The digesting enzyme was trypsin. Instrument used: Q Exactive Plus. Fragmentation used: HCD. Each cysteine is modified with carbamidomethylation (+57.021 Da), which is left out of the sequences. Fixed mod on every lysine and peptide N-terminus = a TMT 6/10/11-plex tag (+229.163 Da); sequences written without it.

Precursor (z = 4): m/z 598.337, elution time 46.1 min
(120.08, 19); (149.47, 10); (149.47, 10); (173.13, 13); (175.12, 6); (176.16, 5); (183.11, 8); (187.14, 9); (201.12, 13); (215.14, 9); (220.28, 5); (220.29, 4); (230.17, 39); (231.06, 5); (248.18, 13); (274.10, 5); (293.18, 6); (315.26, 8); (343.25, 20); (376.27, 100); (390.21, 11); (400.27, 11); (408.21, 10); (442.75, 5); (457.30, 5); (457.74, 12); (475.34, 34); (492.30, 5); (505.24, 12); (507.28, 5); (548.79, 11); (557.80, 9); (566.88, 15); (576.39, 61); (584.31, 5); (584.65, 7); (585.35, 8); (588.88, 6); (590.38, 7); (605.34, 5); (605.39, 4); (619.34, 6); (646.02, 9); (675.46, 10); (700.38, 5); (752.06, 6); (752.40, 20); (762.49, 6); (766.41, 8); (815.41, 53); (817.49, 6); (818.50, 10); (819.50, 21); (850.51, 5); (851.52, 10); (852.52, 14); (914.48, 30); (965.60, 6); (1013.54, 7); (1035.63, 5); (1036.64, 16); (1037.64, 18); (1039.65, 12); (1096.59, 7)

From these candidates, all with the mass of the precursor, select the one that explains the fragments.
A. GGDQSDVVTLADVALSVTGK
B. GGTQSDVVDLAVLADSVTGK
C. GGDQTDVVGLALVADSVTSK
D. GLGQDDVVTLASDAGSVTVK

Option D. b and y ions matched: 1 for A, 1 for B, 1 for C and 13 for D.

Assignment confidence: 0.99
What each peak is: y1 (376.27), y3 (576.39), b6 (815.41), whole tag (230.17), y2 (475.34), b7 (914.48), y6 (819.50), internal VT-CO (173.13), internal VT (201.12), b2 (400.27), y4 (675.46), internal TL (215.14), internal TL-CO (187.14), b4 (585.35), internal VT-H2O (183.11), b8 (1013.54), b9-H2O (1096.59), y5 (762.49), b3 (457.30), internal DD (231.06), internal ASD (274.10), b5 (700.38)